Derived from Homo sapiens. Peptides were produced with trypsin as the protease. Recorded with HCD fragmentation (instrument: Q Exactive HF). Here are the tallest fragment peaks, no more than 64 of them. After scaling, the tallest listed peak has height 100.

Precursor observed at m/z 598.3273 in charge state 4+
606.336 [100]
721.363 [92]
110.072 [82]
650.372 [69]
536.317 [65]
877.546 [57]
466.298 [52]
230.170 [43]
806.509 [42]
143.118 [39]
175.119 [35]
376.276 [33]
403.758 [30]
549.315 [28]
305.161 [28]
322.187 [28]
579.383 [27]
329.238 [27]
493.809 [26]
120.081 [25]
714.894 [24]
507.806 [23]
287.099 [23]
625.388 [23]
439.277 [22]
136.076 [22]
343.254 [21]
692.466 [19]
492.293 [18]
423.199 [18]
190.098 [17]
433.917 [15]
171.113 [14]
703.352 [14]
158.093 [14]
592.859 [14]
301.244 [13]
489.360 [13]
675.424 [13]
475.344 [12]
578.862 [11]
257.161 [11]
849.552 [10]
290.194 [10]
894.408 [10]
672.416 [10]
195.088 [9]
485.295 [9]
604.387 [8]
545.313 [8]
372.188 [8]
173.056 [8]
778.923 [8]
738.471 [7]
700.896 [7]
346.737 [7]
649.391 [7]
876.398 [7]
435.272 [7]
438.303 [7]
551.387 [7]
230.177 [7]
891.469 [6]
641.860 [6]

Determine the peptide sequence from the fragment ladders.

With a charge of 4+, the precursor at m/z 598.3273 amounts to 2389.280 Da as a neutral molecule.

y-ion series, C-terminus onward, starting at 19.018 (water plus a proton):
y1 175.119: +156.101 = R
y2 322.187: +147.068 = F
y3 435.272: +113.085 = L/I
y4 492.293: +57.021 = G
y5 549.315: +57.022 = G
y6 606.336: +57.021 = G
y7 721.363: +115.027 = D
y9 891.469: +170.106 = a gap consistent with A + V, or G + L/I
MH+ exceeds the last y ion by 1498.82, corresponding to a stretch that the mass alone does not identify

b ions, from the N-terminus, starting at a proton (1.007):
b1 329.238: +328.231 = V with the terminal +229.16
b2 466.298: +137.060 = H
b3 579.383: +113.085 = L/I
b4 692.466: +113.083 = L/I
b5 806.509: +114.043 = N
b6 877.546: +71.037 = A

The complement of y 891.469 lies 622.28 from b 877.546: a stretch that the mass alone does not identify

What the steps support is [TMT6plex]-VHLLNA{622.28}{170.106}DGGGLFR; they leave the rest open. L stands for leucine or isoleucine, which have the same mass.

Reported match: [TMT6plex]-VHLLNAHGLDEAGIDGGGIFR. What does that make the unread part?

HGLDEA weighs 622.271, for the gap of 622.28.
GI weighs 170.106, for the gap of 170.106.
Calculated mass 2389.271 Da; observed 2389.280 Da.

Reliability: 99%
Assignments:
110.072  immonium H
120.081  immonium F
143.118  internal GL-CO
158.093  y1-NH3
171.113  internal GL
173.056  internal DG
175.119  y1
195.088  internal HG
230.170  intact tag
287.099  internal DGGG
290.194  b3 2+
301.244  a1
305.161  y2-NH3
322.187  y2
329.238  b1
346.737  b4 2+
403.758  b5 2+
423.199  internal HGLD
433.917  b10 3+
435.272  y3
438.303  a2
439.277  b6 2+
466.298  b2
492.293  y4
507.806  b7 2+
536.317  b8 2+
549.315  y5
551.387  a3
579.383  b3
592.859  b9 2+
606.336  y6
641.860  b10-NH3 2+
650.372  b10 2+
692.466  b4
703.352  y7-H2O
714.894  b11 2+
721.363  y7
778.923  b13 2+
806.509  b5
849.552  a6
877.546  b6
891.469  y9
Probable co-eluting peptide: [TMT6plex]-SLDM[Oxidation]DSIIAEVK[TMT6plex] [z=3] - y1 376.276, y2 475.344, b3 545.313, y3 604.387, y4 675.424, b6 894.408